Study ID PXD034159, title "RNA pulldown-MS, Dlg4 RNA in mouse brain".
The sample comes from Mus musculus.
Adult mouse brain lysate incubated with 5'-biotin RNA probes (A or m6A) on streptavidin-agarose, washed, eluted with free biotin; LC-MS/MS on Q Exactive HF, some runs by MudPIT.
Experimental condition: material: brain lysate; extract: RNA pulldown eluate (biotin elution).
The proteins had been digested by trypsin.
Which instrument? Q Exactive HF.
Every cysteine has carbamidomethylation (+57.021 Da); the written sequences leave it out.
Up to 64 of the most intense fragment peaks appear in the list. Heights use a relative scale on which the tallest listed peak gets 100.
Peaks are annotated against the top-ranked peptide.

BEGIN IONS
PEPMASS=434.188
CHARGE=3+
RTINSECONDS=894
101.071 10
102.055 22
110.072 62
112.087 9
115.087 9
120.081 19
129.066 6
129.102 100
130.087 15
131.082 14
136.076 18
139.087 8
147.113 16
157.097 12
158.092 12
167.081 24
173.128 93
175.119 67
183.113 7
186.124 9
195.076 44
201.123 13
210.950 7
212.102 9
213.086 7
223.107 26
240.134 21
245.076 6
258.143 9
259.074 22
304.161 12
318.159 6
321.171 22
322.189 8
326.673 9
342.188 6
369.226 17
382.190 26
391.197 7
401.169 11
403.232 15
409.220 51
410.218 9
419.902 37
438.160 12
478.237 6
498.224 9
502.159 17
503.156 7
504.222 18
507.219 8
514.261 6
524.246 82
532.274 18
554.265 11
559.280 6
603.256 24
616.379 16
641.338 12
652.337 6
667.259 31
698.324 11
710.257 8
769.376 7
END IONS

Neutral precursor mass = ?
Multiplying (m/z − 1.00728) by 3 gives a neutral mass of 1299.542 Da.

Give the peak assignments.
175.119 (y1) | 322.189 (y2) | 409.220 (y3) | 524.246 (y4) | 652.337 (y5) | 326.673 (y5 2+) | 391.197 (y6 2+) | 158.092 (y1-NH3) | 507.219 (y4-NH3) | 318.159 (y5-NH3 2+) | 382.190 (y6-H2O 2+) | 504.222 (y8-H2O 2+) | 212.102 (b2-CH4SO) | 259.074 (b2-NH3) | 502.159 (b4-H2O) | 438.160 (b7-NH3 2+) | 101.071 (a1) | 102.055 (imm. E) | 112.087 (imm. R-NH3) | 120.081 (imm. F)

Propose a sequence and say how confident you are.
1) QM(+15.99)EDEKN(+0.98)SFR - 0.99

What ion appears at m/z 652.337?
The signal at m/z 652.337 is annotated y5: the last 5 residues (KNSFR), charge 1+.

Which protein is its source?
Myosin-9 (Myh9, Q8VDD5), residues 1333 to 1342.